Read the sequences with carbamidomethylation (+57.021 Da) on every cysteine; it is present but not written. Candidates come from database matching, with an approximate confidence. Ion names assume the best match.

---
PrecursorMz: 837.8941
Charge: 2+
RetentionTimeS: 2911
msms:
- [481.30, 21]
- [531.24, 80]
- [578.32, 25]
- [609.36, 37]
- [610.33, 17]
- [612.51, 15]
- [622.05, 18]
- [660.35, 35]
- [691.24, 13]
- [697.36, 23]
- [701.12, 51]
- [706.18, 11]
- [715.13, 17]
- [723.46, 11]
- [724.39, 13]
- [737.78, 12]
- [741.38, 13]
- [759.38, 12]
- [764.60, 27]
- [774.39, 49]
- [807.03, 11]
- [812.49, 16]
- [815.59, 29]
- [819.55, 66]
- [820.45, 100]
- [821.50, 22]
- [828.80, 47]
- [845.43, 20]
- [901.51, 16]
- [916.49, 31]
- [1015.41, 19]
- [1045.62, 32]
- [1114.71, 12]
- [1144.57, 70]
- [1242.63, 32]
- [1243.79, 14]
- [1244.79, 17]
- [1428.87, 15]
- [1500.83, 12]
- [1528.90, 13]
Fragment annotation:
mz,ion
531.24,y4
660.35,y5
774.39,y6
845.43,y7
916.49,y8
1045.62,y9
609.36,y11 2+
737.78,y13 2+
759.38,b7
901.51,b9
1015.41,b10
1144.57,b11
1500.83,b14
741.38,b7-H2O
812.49,b8-H2O
828.80,precursor-H2O 2+
Proposed peptide: SLQETAEAANEPMQR
Chance of being right: 99%
Modified residues: none | Formula: C67H111N21O27S | Monoisotopic mass: 1673.7679 Da | Mass error: +3.4 ppm | Intensity explained: 46% | Cleavages seen: 9 of 14 | Cleavage: one end was not made by the enzyme | Order taken from the database: S1-L2, Q3-E4, T5-A6, P12-Q14

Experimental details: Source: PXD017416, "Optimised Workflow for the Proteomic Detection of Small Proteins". The specimen is from Bacillus subtilis subsp. subtilis str. 168. Recorded for this sample: strain: 168 trp+; material: cells; extract: trypsin digest; method: LTQ Orbitrap Elite, CID. Protease: trypsin. The fragmentation method was CID. Fragment masses are of low resolution, good to about 0.5 m/z.